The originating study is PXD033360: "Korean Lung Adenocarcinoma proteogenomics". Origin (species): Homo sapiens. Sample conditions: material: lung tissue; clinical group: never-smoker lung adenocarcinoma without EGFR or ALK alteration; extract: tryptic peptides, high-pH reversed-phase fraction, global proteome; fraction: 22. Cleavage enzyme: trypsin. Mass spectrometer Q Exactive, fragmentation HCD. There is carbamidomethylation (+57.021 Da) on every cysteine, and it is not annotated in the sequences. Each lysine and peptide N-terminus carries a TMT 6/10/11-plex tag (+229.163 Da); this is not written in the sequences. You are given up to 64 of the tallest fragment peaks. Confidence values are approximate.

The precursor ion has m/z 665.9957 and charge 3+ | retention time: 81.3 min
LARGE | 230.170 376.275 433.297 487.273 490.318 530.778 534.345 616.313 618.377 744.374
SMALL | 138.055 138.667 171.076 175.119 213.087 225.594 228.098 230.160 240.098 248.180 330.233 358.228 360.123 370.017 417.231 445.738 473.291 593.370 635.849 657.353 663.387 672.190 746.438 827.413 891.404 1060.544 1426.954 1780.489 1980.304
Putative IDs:
* QEEQM(ox)ETEQQNK (prob. 99%)
Formula: C75[13C]8H136N20[15N]2O32S | Theoretical neutral mass: 1994.9621 Da | Error: +1.6 ppm | Intensity explained: 53% | Source protein: PC4 and SFRS1-interacting protein (PSIP1, O75475) | Residues: 318-329 | Organism: Homo sapiens | Neutral mass: 1994.965 Da
Peak assignments: 230.170 is whole tag | 330.233 is a(1) | 358.228 is b(1) | 376.275 is y(1) | 473.291 is y(2)-NH3 | 487.273 is b(2) | 490.318 is y(2) | 616.313 is b(3) | 618.377 is y(3) | 744.374 is b(4) | 746.438 is y(4) | 827.413 is b(5)-CH4SO | 891.404 is b(5)